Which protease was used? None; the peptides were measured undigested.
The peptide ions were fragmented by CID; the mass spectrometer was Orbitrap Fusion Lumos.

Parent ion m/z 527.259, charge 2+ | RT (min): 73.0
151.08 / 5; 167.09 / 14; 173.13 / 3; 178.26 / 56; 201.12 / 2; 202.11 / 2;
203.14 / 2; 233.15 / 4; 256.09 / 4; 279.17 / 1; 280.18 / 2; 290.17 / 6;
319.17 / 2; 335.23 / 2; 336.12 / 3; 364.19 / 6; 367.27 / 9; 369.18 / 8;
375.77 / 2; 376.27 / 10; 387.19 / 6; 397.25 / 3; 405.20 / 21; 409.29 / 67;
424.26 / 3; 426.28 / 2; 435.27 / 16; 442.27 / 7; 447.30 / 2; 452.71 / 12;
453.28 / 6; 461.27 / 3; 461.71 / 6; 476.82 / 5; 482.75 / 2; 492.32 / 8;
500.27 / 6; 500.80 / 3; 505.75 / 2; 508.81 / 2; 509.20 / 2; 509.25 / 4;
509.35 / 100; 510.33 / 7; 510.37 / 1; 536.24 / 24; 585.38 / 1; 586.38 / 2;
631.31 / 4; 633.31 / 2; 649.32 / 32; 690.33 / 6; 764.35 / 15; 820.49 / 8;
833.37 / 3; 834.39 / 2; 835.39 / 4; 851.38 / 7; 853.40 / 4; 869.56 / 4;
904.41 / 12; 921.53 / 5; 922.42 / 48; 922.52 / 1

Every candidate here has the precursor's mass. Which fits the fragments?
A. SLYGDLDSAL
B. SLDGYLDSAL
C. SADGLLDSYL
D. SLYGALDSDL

A, sequence SLYGDLDSAL. Matched fragment ions of the b and y series: 13 for A, 10 for B, 1 for C and 6 for D.

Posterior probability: 0.99
Explained peaks: 173.13 a2 | 201.12 b2 | 203.14 y2 | 290.17 y3 | 336.12 int. YGD | 364.19 b3 | 387.19 y4-H2O | 405.20 y4 | 536.24 b5 | 631.31 b6-H2O | 633.31 y6 | 649.32 b6 | 690.33 y7 | 764.35 b7 | 833.37 b8-H2O | 835.39 y8-H2O | 851.38 b8 | 853.40 y8 | 904.41 b9-H2O | 922.42 b9